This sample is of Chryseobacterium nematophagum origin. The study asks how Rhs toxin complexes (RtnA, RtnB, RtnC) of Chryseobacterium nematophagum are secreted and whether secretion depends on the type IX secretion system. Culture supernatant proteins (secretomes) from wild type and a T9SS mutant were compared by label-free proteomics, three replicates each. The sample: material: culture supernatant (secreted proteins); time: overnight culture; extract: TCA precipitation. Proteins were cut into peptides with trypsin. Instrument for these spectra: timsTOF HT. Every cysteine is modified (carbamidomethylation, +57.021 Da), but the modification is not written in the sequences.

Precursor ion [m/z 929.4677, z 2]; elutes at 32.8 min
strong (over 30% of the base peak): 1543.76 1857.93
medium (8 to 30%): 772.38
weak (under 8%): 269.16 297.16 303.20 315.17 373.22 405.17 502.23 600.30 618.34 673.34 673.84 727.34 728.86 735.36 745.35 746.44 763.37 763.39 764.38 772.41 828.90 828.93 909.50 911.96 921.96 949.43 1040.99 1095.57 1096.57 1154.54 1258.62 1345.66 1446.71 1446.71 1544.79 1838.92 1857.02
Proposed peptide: GGSIPTSYADYKEVSGVK
Assignment confidence: firm
Elemental formula: C82H128N20O29 | Theoretical neutral mass: 1856.9156 Da | Bond coverage: 10 of 17 | Cleavage: one end was not made by the enzyme | Stretches of unproven order: G1-S3, A9-D10, E13-S15, G16-K18
Identified fragments:
  1857.93 precursor
  1543.76 y14
  772.38 y14++
  745.35 b8-H2O
  1096.57 y10 isotope
  1446.71 y13
  1345.66 y12
  1258.62 y11
  1095.57 y10
  828.93 y15++
  909.50 y8
  618.34 y6
  297.16 b4-H2O
  746.44 y7
  949.43 b10
  303.20 y3
  673.84 y12++ isotope
  735.36 a8
  600.30 b7
  673.34 y12++
  763.37 b8
  315.17 b4